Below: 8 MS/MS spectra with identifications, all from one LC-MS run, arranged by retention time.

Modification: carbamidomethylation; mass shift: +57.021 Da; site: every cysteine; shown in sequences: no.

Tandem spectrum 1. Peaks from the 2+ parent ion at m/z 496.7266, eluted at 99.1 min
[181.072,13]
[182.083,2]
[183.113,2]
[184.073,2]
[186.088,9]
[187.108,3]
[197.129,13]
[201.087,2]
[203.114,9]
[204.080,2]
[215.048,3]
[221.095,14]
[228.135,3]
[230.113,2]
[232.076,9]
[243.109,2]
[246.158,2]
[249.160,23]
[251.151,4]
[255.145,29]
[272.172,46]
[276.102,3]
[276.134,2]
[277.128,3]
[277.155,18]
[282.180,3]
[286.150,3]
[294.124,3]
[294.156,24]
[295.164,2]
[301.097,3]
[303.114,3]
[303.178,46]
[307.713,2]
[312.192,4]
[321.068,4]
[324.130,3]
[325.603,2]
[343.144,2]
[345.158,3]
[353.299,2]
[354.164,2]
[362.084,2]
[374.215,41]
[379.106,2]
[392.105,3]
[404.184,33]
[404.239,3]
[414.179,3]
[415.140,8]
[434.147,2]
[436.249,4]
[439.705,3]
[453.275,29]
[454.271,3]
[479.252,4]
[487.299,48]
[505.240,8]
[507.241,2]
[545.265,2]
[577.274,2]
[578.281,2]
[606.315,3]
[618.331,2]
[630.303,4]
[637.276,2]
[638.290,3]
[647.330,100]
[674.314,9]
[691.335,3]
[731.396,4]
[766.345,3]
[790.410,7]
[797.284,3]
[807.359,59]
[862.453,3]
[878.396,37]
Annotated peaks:
246.158  y2 +AR
303.178  y3 +G
374.215  y4 +A
487.299  y5 +L
647.330  y6 +C
807.359  y7 +C
404.184  y7++
878.396  y8 +A
439.705  y8++
186.088  b2 +[+43.0058]-AA
286.150  y3-NH3
630.303  y6-NH3
204.080  AC-CO internal
232.076  AC internal
321.068  CC internal
345.158  CLA internal
392.105  ACC internal
Assignment: [+43.0058]-AACCLAGAR - 99%
Molecular formula: C37H65N15O13S2
Calculated mass: 991.4328 Da
Error: +5.9 ppm

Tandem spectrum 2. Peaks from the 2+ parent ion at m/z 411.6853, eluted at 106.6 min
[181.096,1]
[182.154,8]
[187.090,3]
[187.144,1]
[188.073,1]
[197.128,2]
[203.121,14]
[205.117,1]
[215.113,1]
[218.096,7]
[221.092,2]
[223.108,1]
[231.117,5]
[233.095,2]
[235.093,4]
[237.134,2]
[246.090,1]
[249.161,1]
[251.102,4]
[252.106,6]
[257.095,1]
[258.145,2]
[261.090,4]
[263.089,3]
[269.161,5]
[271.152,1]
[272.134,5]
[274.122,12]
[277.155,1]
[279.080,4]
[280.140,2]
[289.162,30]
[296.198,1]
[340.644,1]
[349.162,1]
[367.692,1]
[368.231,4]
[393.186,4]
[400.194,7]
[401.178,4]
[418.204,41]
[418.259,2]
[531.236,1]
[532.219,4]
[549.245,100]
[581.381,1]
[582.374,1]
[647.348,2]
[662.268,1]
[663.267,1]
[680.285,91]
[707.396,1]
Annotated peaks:
289.162  y3 +GGR
418.204  y4 +E
549.245  y5 +M
680.285  y6 +M
340.644  y6++
274.122  b2 +[+43.0058]-VM
215.113  y2-NH3
271.152  y3-H2O
272.134  y3-NH3
400.194  y4-H2O
401.178  y4-NH3
531.236  y5-H2O
532.219  y5-NH3
233.095  ME-CO internal
235.093  MM-CO internal
261.090  ME internal
263.089  MM internal
Assignment: [+43.0058]-VMMEGGR - 99%
Molecular formula: C31H55N11O11S2
Calculated mass: 821.3524 Da
Error: +4.4 ppm

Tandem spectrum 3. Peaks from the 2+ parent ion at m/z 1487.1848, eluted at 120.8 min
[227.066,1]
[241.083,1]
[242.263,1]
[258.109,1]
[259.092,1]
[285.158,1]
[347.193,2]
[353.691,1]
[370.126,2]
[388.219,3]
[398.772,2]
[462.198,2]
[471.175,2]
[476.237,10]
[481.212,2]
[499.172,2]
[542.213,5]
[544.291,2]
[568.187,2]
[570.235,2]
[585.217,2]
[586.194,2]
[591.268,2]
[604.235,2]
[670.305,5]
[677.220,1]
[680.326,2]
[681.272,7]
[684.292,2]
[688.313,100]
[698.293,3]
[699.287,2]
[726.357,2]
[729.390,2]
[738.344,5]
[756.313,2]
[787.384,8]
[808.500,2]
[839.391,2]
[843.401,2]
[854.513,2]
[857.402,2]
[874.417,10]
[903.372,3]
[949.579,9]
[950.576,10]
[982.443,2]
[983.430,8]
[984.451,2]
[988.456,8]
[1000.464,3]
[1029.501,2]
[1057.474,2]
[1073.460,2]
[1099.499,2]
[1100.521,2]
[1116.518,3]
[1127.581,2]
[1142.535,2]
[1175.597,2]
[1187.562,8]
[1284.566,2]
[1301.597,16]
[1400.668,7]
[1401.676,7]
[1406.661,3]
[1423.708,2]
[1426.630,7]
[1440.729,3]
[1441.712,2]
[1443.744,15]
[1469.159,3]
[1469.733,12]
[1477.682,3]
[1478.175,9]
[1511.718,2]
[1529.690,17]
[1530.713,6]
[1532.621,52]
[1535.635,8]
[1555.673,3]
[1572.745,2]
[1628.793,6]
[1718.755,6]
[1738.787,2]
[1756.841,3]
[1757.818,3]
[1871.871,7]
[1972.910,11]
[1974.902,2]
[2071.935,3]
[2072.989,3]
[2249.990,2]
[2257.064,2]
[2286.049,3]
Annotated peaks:
347.193  y3 +EAK
476.237  y4 +E
591.268  y5 +D
688.313  y6 +P
787.384  y7 +V
874.417  y8 +S
988.456  y9 +N
1116.518  y10 +Q
1187.562  y11 +A
1301.597  y12 +N
1400.668  y13 +V
1628.793  y15 +VE
1756.841  y16 +Q
1871.871  y17 +D
1972.910  y18 +T
1100.521  y20++ +QV
2257.064  y21 +G
258.109  b2 +QE
1000.464  b9
670.305  y6-H2O
1099.499  y10-NH3
1284.566  y12-NH3
1511.718  y14-H2O
241.083  b2-NH3
370.126  b3-NH3
499.172  b4-NH3
585.217  b5-H2O
586.194  b5-NH3
698.293  b6-H2O
699.287  b6-NH3
756.313  b7-NH3
982.443  b9-H2O
983.430  b9-NH3
1426.630  b13-NH3
1555.673  b14-NH3
1477.682  p-H2O++
1478.175  p-NH3++
259.092  EE internal
285.158  GQV internal
471.175  PDEE internal
542.213  PDEEA internal
1401.676  y13 iso1
Assignment: QEEESLGQVTDQVEVNAQNSVPDEEAK at M+1 - 90%
Molecular formula: C121H194N34O53
Calculated mass: 2971.3530 Da

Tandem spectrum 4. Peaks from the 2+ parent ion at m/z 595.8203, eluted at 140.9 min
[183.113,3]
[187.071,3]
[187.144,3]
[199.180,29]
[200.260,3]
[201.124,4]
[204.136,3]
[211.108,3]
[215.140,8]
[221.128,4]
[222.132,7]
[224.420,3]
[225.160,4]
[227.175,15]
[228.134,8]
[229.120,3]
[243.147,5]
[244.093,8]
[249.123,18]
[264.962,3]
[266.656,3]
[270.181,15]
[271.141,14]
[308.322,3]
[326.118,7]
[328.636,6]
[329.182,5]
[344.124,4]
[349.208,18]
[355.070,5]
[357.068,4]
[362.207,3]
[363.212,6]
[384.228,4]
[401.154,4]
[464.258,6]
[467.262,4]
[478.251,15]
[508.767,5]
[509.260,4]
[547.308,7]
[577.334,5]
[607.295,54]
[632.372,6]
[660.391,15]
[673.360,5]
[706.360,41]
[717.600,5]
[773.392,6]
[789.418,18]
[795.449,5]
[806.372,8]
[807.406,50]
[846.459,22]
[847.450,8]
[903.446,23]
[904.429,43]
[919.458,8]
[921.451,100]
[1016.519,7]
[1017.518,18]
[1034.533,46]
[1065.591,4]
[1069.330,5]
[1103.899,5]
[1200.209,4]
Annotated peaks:
349.208  y3 +TTK
478.251  y4 +E
607.295  y5 +E
706.360  y6 +V
807.406  y7 +T
921.451  y8 +N
1034.533  y9 +L
270.181  b2 +[+43.0058]-LL
384.228  b3 +N
903.446  y8-H2O
904.429  y8-NH3
1016.519  y9-H2O
1017.518  y9-NH3
508.767  y9-H2O++
509.260  y9-NH3++
467.262  b4-H2O
183.113  TV-H2O internal
201.124  TV internal
211.108  VE-H2O internal
228.134  LN internal
229.120  VE internal
329.182  LNT internal
Assignment: [+43.0058]-LLNTVEETTK - 99%
Molecular formula: C50H87N13O20
Calculated mass: 1189.6190 Da
Error: +5.9 ppm

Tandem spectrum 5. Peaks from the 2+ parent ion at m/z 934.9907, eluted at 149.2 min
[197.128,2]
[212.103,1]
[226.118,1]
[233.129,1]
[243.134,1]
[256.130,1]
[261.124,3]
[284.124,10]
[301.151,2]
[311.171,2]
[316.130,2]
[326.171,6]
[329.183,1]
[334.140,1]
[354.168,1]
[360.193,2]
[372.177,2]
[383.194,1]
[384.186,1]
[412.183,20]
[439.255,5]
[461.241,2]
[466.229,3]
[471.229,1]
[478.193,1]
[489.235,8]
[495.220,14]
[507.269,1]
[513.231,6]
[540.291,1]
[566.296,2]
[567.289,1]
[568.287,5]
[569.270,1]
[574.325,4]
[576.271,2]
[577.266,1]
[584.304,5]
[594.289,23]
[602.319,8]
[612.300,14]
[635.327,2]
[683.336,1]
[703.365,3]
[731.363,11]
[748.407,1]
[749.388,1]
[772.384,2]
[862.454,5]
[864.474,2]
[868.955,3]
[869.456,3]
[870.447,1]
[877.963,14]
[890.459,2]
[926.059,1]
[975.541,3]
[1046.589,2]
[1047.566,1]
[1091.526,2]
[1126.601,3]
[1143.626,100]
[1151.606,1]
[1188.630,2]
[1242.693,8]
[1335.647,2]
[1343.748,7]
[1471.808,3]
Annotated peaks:
507.269  y4
635.327  y5 +Q
748.407  y6 +L
862.454  y7 +N
975.541  y8 +L
1046.589  y9 +A
1143.626  y10 +P
1242.693  y11 +V
1343.748  y12 +T
1471.808  y13 +Q
877.963  y16++ +PGE
212.103  b2 +[+43.0058]-AP
1126.601  y10-NH3
868.955  y16-H2O++
869.456  y16-NH3++
197.128  VP internal
284.124  PGE internal
311.171  QTV-H2O internal
329.183  QTV internal
412.183  PGEQ internal
513.231  PGEQT internal
612.300  PGEQTV internal
Assignment: [+43.0058]-APGEQTVPALNLQNAFR - 99%
Molecular formula: C81H129N25O26
Calculated mass: 1867.9541 Da
Error: +6.8 ppm

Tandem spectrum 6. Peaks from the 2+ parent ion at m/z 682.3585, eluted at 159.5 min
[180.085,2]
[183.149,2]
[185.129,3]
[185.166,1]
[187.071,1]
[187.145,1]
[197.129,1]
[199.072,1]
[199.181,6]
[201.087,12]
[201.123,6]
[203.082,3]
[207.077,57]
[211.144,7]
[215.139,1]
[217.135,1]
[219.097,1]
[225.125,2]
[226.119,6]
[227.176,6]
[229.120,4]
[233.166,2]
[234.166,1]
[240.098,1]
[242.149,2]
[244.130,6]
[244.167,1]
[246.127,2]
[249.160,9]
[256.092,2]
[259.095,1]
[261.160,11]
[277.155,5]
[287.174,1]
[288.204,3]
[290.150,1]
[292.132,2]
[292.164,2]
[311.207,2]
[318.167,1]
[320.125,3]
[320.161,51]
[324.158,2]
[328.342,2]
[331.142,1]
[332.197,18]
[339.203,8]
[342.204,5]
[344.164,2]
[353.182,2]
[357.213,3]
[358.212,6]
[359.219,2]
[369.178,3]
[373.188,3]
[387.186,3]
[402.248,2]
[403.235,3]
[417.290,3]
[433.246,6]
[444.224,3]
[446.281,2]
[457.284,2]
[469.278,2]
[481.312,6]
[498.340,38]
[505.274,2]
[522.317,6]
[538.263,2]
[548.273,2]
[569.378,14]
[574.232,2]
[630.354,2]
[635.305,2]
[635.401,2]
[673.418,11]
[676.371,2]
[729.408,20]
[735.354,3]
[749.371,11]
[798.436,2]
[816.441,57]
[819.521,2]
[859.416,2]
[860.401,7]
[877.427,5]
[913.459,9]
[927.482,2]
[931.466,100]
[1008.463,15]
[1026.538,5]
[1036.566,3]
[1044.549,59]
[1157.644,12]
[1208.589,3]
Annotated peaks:
288.204  y2 +LR
498.340  y4 +PL
569.378  y5 +A
729.408  y6 +C
816.441  y7 +S
931.466  y8 +D
1044.549  y9 +L
1157.644  y10 +L
207.077  b1 +[+43.0058]-Y
320.161  b2 +L
433.246  b3 +L
548.273  b4 +D
635.305  b5 +S
481.312  y4-NH3
798.436  y7-H2O
913.459  y8-H2O
1026.538  y9-H2O
292.164  a2
183.149  PL-CO internal
199.181  LL-CO internal
201.123  LD-CO internal
211.144  PL internal
227.176  LL internal
229.120  LD internal
342.204  LLD internal
Assignment: [+43.0058]-YLLDSCAPLLR - 99%
Molecular formula: C60H98N16O18S
Calculated mass: 1362.6966 Da
Error: +4.3 ppm

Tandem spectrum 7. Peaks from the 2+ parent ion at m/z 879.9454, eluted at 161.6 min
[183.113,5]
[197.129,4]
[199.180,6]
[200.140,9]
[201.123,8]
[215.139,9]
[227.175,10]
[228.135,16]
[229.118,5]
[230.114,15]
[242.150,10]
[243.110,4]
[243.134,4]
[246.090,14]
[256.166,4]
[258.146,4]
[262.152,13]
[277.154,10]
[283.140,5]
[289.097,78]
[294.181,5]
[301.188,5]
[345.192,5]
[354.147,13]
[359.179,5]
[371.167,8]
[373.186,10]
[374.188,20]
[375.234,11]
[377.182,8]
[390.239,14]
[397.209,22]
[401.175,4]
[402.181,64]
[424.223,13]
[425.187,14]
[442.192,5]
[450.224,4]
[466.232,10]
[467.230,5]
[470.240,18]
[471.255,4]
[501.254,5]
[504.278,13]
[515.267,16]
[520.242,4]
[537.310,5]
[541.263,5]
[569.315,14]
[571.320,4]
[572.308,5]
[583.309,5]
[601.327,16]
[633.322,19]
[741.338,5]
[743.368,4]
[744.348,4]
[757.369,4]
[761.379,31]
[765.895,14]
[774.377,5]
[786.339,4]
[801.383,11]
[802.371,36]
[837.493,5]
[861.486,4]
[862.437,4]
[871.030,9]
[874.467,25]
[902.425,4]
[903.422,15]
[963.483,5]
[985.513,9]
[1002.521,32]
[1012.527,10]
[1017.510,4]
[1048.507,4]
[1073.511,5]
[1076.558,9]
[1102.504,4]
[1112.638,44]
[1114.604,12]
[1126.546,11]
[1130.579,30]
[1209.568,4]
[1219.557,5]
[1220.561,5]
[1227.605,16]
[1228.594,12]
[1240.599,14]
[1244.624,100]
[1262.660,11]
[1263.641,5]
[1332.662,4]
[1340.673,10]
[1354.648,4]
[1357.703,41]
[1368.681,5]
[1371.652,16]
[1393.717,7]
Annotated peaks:
262.152  y2 +SR
375.234  y3 +L
504.278  y4 +E
633.322  y5 +E
761.379  y6 +Q
874.467  y7 +I
1002.521  y8 +Q
1130.579  y9 +Q
1244.624  y10 +N
1357.703  y11 +L
289.097  b2 +[+43.0058]-MN
402.181  b3 +L
515.267  b4 +L
757.369  b6 +NQ
743.368  y6-H2O
744.348  y6-NH3
1227.605  y10-NH3
1340.673  y11-NH3
374.188  a3
183.113  LS-H2O internal
199.180  LL-CO internal
200.140  NL-CO internal
201.123  LS internal
215.139  EL-CO internal
227.175  LL internal
228.135  NL internal
242.150  QI internal
243.110  NQ internal
243.134  EL internal
371.167  NQQ internal
Assignment: [+43.0058]-MNLLNQQIQEELSR - 99%
Molecular formula: C72H123N23O26S
Calculated mass: 1757.8730 Da
Error: +1.8 ppm

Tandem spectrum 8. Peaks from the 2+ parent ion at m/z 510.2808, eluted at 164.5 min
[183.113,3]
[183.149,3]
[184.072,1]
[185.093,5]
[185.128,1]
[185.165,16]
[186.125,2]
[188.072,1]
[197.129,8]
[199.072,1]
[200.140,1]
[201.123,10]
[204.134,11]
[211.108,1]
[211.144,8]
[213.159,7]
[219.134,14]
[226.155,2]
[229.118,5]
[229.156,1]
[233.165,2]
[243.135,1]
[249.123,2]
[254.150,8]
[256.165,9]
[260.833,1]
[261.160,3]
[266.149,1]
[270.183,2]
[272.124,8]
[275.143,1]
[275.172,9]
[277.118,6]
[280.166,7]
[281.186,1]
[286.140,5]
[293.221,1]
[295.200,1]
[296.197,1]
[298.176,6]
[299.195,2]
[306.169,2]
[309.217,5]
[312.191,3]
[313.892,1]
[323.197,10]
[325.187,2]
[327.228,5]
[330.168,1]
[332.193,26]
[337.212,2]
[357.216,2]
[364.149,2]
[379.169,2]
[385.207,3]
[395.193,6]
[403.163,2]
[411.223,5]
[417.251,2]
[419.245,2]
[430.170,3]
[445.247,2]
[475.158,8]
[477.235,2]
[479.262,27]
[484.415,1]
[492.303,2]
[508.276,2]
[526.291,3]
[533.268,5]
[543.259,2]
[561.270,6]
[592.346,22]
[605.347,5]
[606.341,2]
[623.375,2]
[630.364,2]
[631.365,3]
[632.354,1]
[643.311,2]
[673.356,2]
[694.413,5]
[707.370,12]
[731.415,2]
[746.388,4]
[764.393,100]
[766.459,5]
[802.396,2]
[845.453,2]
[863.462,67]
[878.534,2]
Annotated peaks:
204.134  y2 +GK
275.172  y3 +A
332.193  y4 +G
479.262  y5 +F
592.346  y6 +L
707.370  y7 +D
764.393  y8 +G
863.462  y9 +V
256.165  b2 +[+43.0058]-IV
186.125  y2-H2O
746.388  y8-H2O
845.453  y9-H2O
201.123  DL-CO internal
229.118  DL internal
233.165  LF-CO internal
261.160  LF internal
272.124  VGD internal
286.140  GDL internal
385.207  VGDL internal
Assignment: [+43.0058]-IVGDLFGAGK - 99%
Molecular formula: C46H74N12O14
Calculated mass: 1018.5447 Da
Error: +2.3 ppm

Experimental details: The material is from Homo sapiens. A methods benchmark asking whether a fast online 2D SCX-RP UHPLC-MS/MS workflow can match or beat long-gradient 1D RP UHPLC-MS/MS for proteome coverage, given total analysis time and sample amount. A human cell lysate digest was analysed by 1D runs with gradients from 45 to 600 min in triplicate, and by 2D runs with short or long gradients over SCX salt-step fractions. Sample details: run type: fraction series; material: cell lysate tryptic digest; method: 2D SCX-RP UHPLC-MS/MS, long gradients; fraction: SCX flow-through. Proteolytic enzyme: trypsin. MS2 fragmentation method: HCD.